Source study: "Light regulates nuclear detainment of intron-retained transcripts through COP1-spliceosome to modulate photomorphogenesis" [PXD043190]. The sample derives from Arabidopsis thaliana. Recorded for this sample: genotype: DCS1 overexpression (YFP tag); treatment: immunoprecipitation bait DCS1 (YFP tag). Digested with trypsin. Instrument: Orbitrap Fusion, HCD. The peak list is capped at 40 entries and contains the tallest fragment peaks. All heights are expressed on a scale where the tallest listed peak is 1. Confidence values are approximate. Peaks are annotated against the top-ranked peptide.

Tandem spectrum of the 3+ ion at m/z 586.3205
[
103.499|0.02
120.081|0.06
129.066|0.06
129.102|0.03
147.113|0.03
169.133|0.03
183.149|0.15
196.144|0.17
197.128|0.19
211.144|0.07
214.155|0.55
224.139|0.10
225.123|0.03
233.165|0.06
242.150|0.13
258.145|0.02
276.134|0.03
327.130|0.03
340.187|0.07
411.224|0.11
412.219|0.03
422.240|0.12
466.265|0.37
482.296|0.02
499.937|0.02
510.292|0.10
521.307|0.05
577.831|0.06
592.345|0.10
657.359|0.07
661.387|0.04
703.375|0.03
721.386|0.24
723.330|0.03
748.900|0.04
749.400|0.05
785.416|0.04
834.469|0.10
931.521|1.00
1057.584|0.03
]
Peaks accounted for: 233.165 a2 | 120.081 Imm-F | 749.400 y15++ isotope | 748.900 y15++ | 661.387 y6 | 129.102 y1-H2O | 1057.584 y10 | 147.113 y1
Match: LFPGDGIGPEIAESVKK
Match probability: 65%
Observed mass: 1755.940 Da